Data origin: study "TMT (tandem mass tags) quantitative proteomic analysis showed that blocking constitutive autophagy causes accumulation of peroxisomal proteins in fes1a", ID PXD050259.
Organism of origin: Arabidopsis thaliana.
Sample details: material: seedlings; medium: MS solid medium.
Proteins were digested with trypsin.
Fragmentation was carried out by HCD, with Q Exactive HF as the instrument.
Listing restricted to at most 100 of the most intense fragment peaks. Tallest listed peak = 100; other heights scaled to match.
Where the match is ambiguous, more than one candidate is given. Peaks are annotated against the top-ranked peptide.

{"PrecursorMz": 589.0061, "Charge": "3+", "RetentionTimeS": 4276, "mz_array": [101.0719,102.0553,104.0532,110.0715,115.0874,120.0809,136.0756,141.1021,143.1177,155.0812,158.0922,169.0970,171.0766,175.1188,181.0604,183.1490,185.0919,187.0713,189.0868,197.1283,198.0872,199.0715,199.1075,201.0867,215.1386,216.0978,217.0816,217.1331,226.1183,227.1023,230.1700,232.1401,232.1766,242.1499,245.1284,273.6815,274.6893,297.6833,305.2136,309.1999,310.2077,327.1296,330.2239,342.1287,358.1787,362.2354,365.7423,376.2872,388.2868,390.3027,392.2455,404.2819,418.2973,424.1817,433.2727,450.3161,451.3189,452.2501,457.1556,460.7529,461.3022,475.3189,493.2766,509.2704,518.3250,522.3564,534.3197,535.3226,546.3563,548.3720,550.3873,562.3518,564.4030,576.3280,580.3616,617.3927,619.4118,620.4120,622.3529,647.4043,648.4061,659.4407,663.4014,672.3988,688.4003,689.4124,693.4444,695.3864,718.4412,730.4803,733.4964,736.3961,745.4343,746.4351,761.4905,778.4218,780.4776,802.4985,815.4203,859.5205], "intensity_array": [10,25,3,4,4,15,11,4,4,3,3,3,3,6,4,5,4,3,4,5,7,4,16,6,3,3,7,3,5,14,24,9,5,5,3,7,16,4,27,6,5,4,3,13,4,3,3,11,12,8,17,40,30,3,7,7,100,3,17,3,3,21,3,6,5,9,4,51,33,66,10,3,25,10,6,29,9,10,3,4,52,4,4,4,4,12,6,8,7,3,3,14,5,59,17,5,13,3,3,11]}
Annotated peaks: 451.32 (y1) | 548.37 (y2) | 274.69 (y2^2) | 663.40 (y3) | 778.42 (y4) | 404.28 (b1) | 535.32 (b2) | 648.41 (b3) | 761.49 (b4) | 376.29 (a1) | 620.41 (a3) | 733.50 (a4) | 342.13 (internal-PED) | 457.16 (internal-PEDD) | 102.06 (immonium E) | 104.05 (immonium M) | 305.21 (whole tag)
Top candidate: (tmtpro)-VMLLPEDDPK(tmtpro)
Certainty: 0.99
Mods: a TMTpro tag on the N-terminus and a TMTpro tag on K10; Theoretical neutral mass: 1763.9989 Da; Intensity explained: 40%; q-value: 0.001; Neutral mass: 1763.996 Da; Residues the ladder does not order: P5-E6